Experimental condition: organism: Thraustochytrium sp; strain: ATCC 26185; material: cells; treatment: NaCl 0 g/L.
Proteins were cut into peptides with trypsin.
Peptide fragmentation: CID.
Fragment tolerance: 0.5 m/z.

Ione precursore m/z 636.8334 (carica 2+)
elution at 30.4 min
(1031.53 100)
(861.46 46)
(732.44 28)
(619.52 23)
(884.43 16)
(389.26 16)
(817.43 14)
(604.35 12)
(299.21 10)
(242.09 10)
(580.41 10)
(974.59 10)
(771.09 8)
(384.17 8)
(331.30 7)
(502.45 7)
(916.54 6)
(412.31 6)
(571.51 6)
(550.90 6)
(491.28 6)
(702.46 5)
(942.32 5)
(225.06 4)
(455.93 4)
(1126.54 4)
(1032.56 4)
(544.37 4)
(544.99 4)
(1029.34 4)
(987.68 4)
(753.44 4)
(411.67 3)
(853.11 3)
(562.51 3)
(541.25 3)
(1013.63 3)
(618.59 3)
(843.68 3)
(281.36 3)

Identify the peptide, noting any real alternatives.
IQGIEGALC(+57.02)SPK (prob. 99%)

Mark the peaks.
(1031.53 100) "y10"
(861.46 46) "y8"
(732.44 28) "y7"
(619.52 23) "n/a"
(884.43 16) "n/a"
(389.26 16) "n/a"
(817.43 14) "n/a"
(604.35 12) "y5"
(299.21 10) "b3"
(242.09 10) "b2"
(580.41 10) "y11++ or b6-H2O"
(974.59 10) "y9"
(771.09 8) "n/a"
(384.17 8) "a4"
(331.30 7) "y3"
(502.45 7) "n/a"
(916.54 6) "n/a"
(412.31 6) "b4"
(571.51 6) "n/a"
(550.90 6) "n/a"
(491.28 6) "y4"
(702.46 5) "n/a"
(942.32 5) "n/a"
(225.06 4) "b2-NH3"
(455.93 4) "n/a"
(1126.54 4) "b11"
(1032.56 4) "y10 isotope"
(544.37 4) "n/a"
(544.99 4) "n/a"
(1029.34 4) "n/a"
(987.68 4) "n/a"
(753.44 4) "n/a"
(411.67 3) "n/a"
(853.11 3) "n/a"
(562.51 3) "n/a"
(541.25 3) "b5"
(1013.63 3) "y10-H2O"
(618.59 3) "n/a"
(843.68 3) "n/a"
(281.36 3) "n/a"